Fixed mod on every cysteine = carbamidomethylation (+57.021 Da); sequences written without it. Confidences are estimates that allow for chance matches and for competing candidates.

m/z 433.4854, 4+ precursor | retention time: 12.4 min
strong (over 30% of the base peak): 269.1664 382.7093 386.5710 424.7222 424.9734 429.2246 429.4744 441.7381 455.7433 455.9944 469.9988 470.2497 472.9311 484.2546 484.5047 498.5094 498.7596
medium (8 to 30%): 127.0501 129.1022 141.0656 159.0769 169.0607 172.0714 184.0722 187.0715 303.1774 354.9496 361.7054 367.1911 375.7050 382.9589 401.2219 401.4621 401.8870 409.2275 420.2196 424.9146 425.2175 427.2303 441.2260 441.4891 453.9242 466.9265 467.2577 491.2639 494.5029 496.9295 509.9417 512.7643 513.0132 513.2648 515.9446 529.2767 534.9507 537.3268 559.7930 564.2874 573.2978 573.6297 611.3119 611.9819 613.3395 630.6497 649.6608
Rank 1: unidentified
Measured neutral mass: 1729.912 Da

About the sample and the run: In terms of species, the sample is from Homo sapiens. Proteins were subjected to digestion with trypsin. The peptide ions were fragmented by HCD.